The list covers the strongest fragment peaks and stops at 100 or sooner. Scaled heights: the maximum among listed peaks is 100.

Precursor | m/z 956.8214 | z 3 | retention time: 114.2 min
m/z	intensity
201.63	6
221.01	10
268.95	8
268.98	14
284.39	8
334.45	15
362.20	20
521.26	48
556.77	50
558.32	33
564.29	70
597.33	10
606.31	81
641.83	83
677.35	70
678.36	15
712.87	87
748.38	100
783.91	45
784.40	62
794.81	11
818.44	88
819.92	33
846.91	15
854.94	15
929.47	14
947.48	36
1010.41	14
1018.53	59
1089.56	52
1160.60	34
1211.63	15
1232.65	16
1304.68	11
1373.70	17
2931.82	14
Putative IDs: {"(carb)-AGSREAAAAAAAAVAAAAAAAAAAEPYPVSGAK": 0.90}
Modified residues: carbamylation on the N-terminus
Calculated mass: 2867.4526 Da
Mass error: -3.6 ppm
Explained intensity: 80%
Source protein: RNA demethylase ALKBH5 (ALKBH5, Q6P6C2)
Protein's organism: Homo sapiens
Order taken from the database: A1-A12, P26-Y27, P28-V29, S30-K33
Ion assignments: 748.38: b18^2, 818.44: y8, 712.87: b17^2, 641.83: b15^2, 606.31: b14^2, 677.35: b16^2, 784.40: b19^2 13C, 1018.53: y10, 1089.56: y11, 556.77: b13^2, 521.26: b12^2, 783.91: b19^2, 947.48: y9, 1160.60: y12, 558.32: y6, 362.20: y4, 1373.70: y15, 1211.63: b14, 678.36: y15-18^2, 854.94: b21^2, 929.47: y9-18

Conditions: Source species: Homo sapiens. Sample conditions: strain: NB4; material: cells; medium: RPMI-1640; method: label-free nanoLC-MS/MS, Q Exactive, Top10 HCD. Enzymatic digestion was performed using trypsin. Note that fragmentation was by HCD.